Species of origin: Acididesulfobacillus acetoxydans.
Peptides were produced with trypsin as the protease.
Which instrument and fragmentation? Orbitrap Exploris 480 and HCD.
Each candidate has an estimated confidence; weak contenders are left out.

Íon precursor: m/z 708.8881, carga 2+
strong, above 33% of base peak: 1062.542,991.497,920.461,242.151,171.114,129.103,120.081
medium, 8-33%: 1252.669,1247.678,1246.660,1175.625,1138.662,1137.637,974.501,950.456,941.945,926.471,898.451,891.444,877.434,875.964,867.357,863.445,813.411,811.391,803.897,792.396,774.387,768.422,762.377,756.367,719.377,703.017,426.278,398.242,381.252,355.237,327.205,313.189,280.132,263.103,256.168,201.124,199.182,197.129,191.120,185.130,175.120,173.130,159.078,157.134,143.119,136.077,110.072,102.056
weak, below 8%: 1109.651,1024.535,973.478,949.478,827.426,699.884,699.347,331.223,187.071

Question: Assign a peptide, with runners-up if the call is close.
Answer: VAALAAGAREGGLNF, very high, 99%

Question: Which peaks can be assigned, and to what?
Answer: 102.056: Imm-E, 120.081: Imm-F, 143.119: a2+, 157.134: int. AL-CO, 159.078: int. EG-CO, 171.114: b2+, 185.130: int. AL, 187.071: int. EG, 242.151: b3+, 256.168: int. AAL, 263.103: y2-NH3+, 280.132: y2+, 313.189: int. LAAG, 327.205: int. AALA, 355.237: b4+, 426.278: b5+, 699.884: precursor-H2O++, 774.387: y7-H2O+, 792.396: y7+, 863.445: y8+, 920.461: y9+, 973.478: y10-H2O+, 991.497: y10+, 1024.535: b12+, 1062.542: y11+, 1109.651: a13+, 1137.637: b13+, 1175.625: y12+, 1246.660: y13+

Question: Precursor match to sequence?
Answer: By calculation the m/z is 708.8833, which means an error of +6.7 ppm.

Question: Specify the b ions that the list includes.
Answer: b2, b3, b4, b5, b12 and b13.

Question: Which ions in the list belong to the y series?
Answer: y2, y7, y8, y9, y10, y11, y12 and y13.

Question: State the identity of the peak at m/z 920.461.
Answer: m/z 920.461 is labelled y9+, which refers to the last 9 residues (GAREGGLNF), charge 1+.